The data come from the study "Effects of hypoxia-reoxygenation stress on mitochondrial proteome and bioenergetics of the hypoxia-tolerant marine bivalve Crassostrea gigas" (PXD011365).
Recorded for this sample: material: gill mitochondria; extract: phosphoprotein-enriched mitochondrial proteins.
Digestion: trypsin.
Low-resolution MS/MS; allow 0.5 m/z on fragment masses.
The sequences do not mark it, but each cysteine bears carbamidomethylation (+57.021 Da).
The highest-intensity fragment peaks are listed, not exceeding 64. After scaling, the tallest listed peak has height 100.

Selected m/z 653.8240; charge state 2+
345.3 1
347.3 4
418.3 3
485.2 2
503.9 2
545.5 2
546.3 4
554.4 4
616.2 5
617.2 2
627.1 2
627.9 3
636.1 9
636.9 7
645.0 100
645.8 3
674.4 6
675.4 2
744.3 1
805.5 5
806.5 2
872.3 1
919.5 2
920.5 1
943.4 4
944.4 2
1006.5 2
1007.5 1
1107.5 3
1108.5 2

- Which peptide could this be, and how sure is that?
  - QATSNMQQASLK | confident, 99%

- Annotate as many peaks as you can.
  347.3,y3+
418.3,y4+
546.3,y5+
674.4,y6+
805.5,y7+
919.5,y8+
1107.5,y10+
554.4,y10++
545.5,y10-H2O++
485.2,b5-NH3+
616.2,b6-NH3+
943.4,b9-NH3+
645.0,precursor-H2O++
617.2,b6-NH3+ M+1
675.4,y6+ M+1
806.5,y7+ M+1
920.5,y8+ M+1
944.4,b9-NH3+ M+1
1108.5,y10+ M+1

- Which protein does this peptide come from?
  Stress-70 protein, mitochondrial (CGI_10016162, K1P9D0), residues 651 to 662 (not unique: other genes encoding it, 7).